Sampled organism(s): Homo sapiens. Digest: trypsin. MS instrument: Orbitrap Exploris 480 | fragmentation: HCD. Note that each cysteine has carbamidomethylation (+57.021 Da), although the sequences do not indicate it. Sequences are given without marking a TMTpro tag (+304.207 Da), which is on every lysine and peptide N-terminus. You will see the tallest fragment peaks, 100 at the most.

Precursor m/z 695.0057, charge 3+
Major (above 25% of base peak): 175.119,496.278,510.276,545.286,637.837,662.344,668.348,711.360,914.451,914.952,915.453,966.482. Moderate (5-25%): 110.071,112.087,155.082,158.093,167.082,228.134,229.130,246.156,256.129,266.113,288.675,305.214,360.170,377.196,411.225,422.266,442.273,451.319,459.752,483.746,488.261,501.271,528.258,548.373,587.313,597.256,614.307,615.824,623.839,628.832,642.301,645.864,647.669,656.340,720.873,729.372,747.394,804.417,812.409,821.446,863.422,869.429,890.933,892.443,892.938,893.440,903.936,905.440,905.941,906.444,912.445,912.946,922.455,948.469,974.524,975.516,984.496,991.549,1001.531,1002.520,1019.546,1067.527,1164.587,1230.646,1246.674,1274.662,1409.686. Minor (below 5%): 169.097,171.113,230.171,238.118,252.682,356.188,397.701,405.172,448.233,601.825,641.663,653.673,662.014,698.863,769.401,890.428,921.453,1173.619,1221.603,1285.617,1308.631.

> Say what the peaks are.
mz,ion
175.119,y1 +R
246.156,y2 +A
377.196,y3 +M
448.233,y4 +A
545.286,y5 +P
405.172,y7²⁺ +PS(ph)
288.675,b2²⁺ +RD
821.446,b5 +TSG
411.225,b5²⁺
459.752,b6²⁺ +P
1019.546,b7 +T
510.276,b7²⁺
1173.619,b9 +PG
587.313,b9²⁺
1274.662,b10 +T
637.837,b10²⁺
158.093,y1-NH3
229.130,y2-NH3
360.170,y3-NH3
528.258,y5-NH3
614.307,y6-H3PO4
711.360,y7-H3PO4
356.188,y7-H3PO4²⁺
812.409,y8-H3PO4
869.429,y9-H3PO4
966.482,y10-H3PO4
483.746,y10-H3PO4²⁺
1067.527,y11-H3PO4
1164.587,y12-H3PO4
1221.603,y13-H3PO4
1308.631,y14-H3PO4
1409.686,y15-H3PO4
747.394,b4-NH3
804.417,b5-NH3
1001.531,b7-H2O
1002.520,b7-NH3
501.271,b7-H2O²⁺
628.832,b10-H2O²⁺
720.873,b12-H3PO4²⁺
769.401,b13-H3PO4²⁺
991.549,a7
1246.674,a10
662.344,precursor-H3PO4³⁺
155.082,internal GP
169.097,internal PA
238.118,internal GPT-H2O
256.129,internal GPT
112.087,imm(R-NH3)
305.214,cleaved tag

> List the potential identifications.
RDTSGPTPGTPS(ph)PAMAR, 0.99

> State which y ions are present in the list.
y1, y2, y3, y4, y5 and y7.